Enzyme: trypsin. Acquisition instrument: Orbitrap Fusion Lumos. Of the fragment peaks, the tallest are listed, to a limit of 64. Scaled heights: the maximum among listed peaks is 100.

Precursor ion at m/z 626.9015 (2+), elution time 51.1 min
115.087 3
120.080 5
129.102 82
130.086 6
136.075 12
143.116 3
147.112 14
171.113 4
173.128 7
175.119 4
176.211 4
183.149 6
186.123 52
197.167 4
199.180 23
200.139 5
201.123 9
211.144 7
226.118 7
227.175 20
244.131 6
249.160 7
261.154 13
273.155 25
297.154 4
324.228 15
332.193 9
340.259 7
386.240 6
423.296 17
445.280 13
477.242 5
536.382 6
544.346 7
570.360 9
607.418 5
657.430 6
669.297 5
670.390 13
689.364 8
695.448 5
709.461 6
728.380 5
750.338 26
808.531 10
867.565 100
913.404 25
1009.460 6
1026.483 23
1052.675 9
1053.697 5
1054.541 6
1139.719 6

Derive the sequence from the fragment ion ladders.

The 2+ precursor at m/z 626.9015 corresponds to a neutral mass of 1251.788 Da.

y ladder as read from the C-terminus, with water plus a proton (19.018) as the base:
y1 147.112: +128.094 = K
y2 261.154: +114.042 = N
y3 332.193: +71.039 = A
y4 445.280: +113.087 = L/I
y5 544.346: +99.066 = V
y6 657.430: +113.084 = L/I
y8 867.565: +210.135 = perhaps L/I + P (order unknown)
y10 1052.675: +185.110 = perhaps G + K (order unknown)
y11 1139.719: +87.044 = S
From the end of the y ladder to the whole peptide (MH+): 113.08 = L/I

b ladder (N-terminus first), start = proton (1.007):
b2 201.123: +200.116 = perhaps L/I + S, or T + V (order unknown)
b4 386.240: +185.117 = perhaps G + K (order unknown)
b? 709.461: +323.221 = an unresolved gap
b? 808.531: +99.070 = V

These singly charged ions give only part of the sequence: LS{185.117}{210.135}LVLANK. Leu and Ile weigh the same, so both are written L.

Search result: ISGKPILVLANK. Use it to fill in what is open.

- GK: calculated 185.116, observed 185.117
- PI: calculated 210.137, observed 210.135
Calculated mass 1251.791 Da; observed 1251.788 Da.

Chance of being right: 99%
Assignments: 147.112 is y1 | 261.154 is y2 | 332.193 is y3 | 445.280 is y4 | 544.346 is y5 | 657.430 is y6 | 867.565 is y8 | 1052.675 is y10 | 1139.719 is y11 | 570.360 is y11^2 | 201.123 is b2 | 386.240 is b4 | 709.461 is b7 | 808.531 is b8 | 129.102 is y1-18 | 130.086 is y1-17 | 244.131 is y2-17 | 173.128 is a2 | 273.155 is SGK internal | 324.228 is PIL internal | 423.296 is PILV internal | 536.382 is PILVL internal | 607.418 is PILVLA internal